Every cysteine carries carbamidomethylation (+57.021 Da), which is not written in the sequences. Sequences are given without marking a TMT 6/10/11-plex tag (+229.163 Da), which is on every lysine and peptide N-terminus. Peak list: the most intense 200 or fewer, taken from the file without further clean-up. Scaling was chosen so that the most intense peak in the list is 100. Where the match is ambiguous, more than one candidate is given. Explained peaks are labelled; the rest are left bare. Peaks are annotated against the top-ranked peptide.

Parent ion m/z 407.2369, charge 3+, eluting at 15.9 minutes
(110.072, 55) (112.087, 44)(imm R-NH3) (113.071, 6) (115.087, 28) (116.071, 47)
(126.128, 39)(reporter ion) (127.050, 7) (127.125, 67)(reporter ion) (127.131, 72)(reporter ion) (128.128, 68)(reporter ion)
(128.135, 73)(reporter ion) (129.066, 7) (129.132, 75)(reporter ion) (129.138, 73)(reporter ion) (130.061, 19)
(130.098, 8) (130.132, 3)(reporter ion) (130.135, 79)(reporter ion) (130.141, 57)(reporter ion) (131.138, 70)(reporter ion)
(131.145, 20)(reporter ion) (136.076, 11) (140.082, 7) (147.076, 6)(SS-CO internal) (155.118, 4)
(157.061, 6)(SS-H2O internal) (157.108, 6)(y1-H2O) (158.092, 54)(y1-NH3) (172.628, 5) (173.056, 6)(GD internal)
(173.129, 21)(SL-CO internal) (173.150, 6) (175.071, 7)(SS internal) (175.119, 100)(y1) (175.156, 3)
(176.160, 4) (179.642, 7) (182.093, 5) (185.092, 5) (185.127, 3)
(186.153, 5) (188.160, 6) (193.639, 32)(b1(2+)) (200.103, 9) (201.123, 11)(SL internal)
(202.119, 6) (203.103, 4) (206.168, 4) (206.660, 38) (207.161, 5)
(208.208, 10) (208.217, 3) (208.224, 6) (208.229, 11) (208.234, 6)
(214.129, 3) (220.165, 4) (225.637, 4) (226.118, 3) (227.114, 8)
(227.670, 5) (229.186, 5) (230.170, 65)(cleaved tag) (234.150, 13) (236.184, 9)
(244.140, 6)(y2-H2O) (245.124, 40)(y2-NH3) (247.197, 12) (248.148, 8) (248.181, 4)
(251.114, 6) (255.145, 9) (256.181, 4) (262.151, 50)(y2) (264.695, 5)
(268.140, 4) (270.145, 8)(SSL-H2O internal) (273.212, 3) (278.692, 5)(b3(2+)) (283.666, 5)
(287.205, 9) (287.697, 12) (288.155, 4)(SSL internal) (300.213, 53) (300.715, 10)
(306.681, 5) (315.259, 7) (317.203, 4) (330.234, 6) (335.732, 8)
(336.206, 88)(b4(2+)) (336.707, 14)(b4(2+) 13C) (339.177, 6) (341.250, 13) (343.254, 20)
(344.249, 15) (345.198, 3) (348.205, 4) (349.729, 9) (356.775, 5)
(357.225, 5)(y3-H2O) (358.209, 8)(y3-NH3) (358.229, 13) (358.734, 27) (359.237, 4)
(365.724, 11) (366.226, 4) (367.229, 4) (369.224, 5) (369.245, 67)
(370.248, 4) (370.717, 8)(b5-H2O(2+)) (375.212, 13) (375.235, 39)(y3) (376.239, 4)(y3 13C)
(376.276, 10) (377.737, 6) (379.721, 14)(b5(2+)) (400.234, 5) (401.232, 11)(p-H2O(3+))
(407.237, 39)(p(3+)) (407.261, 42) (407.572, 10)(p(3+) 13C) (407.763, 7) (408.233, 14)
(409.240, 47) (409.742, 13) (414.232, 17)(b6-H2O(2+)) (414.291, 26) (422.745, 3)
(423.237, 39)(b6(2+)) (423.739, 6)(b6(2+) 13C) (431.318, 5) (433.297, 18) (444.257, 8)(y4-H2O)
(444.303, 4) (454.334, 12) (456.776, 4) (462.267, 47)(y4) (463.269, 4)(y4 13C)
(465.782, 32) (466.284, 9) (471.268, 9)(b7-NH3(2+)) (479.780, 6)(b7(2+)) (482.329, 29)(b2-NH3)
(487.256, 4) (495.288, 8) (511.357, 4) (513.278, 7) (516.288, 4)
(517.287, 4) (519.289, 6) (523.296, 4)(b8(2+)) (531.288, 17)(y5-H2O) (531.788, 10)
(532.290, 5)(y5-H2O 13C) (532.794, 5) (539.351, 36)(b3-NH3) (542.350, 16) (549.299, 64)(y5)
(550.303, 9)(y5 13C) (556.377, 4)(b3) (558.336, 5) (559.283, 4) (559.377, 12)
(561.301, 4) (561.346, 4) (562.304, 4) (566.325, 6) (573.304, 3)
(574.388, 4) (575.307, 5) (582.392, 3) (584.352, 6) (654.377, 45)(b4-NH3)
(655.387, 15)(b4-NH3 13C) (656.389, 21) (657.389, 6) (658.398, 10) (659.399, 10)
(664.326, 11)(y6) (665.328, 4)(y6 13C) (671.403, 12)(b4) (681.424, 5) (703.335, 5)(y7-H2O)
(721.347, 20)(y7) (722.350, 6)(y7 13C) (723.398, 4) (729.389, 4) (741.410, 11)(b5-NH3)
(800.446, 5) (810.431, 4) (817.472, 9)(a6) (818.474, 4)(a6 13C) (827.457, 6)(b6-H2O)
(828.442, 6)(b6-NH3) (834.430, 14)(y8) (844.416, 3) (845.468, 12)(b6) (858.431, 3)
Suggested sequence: RLGDSSLSR
Conf.: 0.99
Alternatives: none close
Elemental formula: C47[13C]4H91N16[15N]O17; Theoretical neutral mass: 1218.6883 Da; Mass error: +0.4 ppm; Intensity explained: 60%; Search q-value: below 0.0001; Protein: Eukaryotic translation initiation factor 3 subunit A (EIF3A, Q14152); Protein positions: 877-885; Species: Homo sapiens; Measured neutral mass: 1218.689 Da; Order not shown by the fragments: none

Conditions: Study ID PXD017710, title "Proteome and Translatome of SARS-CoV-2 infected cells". The sample originates from Homo sapiens. Sample conditions: run type: fraction series; material: cells; fraction: 4. Digestion was done with trypsin. Mass spectrometer Q Exactive HF, fragmentation HCD.